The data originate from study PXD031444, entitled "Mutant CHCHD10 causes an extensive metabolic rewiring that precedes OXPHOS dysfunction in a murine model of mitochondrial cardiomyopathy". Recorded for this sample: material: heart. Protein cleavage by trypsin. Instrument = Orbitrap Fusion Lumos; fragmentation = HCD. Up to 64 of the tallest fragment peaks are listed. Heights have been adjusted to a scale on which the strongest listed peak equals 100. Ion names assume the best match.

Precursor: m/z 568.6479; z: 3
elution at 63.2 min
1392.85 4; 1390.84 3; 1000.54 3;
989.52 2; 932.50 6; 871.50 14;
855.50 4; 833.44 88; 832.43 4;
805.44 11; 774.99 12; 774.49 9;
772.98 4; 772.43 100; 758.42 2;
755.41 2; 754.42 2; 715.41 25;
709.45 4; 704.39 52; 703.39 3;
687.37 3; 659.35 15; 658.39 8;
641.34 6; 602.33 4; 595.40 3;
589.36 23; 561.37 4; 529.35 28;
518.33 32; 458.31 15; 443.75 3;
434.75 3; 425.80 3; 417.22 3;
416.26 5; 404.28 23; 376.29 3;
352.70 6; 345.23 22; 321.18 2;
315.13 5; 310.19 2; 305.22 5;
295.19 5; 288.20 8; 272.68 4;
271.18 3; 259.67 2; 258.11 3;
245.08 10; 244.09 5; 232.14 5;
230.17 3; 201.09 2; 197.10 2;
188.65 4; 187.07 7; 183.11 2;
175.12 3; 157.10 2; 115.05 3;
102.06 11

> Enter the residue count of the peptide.
Its length is 14 residues.

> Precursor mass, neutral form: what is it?
Neutral mass: 1702.922 Da; formula: (m/z − 1.00728) × 3.

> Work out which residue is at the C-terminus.
Residue: leucine or isoleucine (L/I).

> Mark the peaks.
288.20 -> y2+, 345.23 -> y3+, 458.31 -> y4+, 529.35 -> y5+, 658.39 -> y6+, 715.41 -> y7+, 772.43 -> y8+, 871.50 -> y9+, 1000.54 -> y10+, 404.28 -> b1+, 518.33 -> b2+, 589.36 -> b3+, 704.39 -> b4+, 833.44 -> b5+, 932.50 -> b6+, 989.52 -> b7+, 271.18 -> y2-NH3+, 321.18 -> y6-NH3++, 754.42 -> y8-H2O+, 755.41 -> y8-NH3+, 687.37 -> b4-NH3+, 376.29 -> a1+, 561.37 -> a3+, 805.44 -> a5+, 115.05 -> int. GG, 157.10 -> int. VG, 187.07 -> int. AD, 201.09 -> int. EA, 244.09 -> int. GGE, 245.08 -> int. DE, 258.11 -> int. GEA, 315.13 -> int. GGEA, 102.06 -> Imm-E, 305.22 -> intact tag

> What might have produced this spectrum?
  [TMTpro]-VNADEVGGEALGRL (99%)

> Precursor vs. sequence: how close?
+2.6 ppm, based on a calculated m/z of 568.6464.

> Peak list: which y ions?
y2, y3, y4, y5, y6, y7, y8, y9 and y10.